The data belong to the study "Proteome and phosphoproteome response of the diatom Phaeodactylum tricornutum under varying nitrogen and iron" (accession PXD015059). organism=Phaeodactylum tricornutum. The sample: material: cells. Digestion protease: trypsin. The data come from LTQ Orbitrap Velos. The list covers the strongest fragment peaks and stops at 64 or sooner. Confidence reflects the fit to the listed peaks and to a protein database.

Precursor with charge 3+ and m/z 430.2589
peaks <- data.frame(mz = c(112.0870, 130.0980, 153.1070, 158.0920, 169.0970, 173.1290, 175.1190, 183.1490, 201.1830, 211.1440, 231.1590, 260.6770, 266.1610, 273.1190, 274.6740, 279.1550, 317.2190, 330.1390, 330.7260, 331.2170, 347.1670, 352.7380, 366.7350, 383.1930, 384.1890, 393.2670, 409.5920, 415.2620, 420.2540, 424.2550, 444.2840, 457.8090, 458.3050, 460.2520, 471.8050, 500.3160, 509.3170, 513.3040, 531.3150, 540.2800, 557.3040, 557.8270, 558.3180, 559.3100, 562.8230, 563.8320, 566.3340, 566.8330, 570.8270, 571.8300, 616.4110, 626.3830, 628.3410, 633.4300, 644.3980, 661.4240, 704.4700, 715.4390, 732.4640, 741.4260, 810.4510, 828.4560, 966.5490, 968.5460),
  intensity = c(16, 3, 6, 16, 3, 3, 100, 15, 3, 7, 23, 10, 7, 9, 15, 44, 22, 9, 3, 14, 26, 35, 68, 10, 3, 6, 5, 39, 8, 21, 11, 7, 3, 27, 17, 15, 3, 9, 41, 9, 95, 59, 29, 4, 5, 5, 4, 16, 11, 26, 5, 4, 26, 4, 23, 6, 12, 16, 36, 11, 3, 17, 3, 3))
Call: [iTRAQ8plex]-RSLAPLGDR [very strong]
Molecular formula: C48[13C]7H97N18[15N]O16
Precursor error: -1.3 ppm
Backbone bonds with an ion: 8 of 8
Protein match: Uncharacterized protein (PTTT1_LOCUS29696, A0A8J9S7N3)
Position in protein: 2-10
Taxon: Phaeodactylum tricornutum
Residues the ladder does not order: none
Ions assigned: y1 = 175.1190, y3 = 347.1670, y4 = 460.2520, y5 = 557.3040, y5^2 = 279.1550, y6 = 628.3410, y7 = 741.4260, y8 = 828.4560, b1^2 = 231.1590, b2^2 = 274.6740, b3 = 661.4240, b3^2 = 331.2170, b4 = 732.4640, b4^2 = 366.7350, b5^2 = 415.2620, b6^2 = 471.8050, b7^2 = 500.3160, b8^2 = 557.8270, y1-17 = 158.0920, y2-17 = 273.1190, y3-17 = 330.1390, y5-17 = 540.2800, y8-18 = 810.4510, b2-17 = 531.3150, b2-17^2 = 266.1610, b3-17 = 644.3980, b4-17 = 715.4390, a3 = 633.4300, a4 = 704.4700, p-18^3 = 424.2550, internal AP = 169.0970, internal PL-28 = 183.1490, internal PL = 211.1440, internal PLGD = 383.1930, Imm-R-17 = 112.0870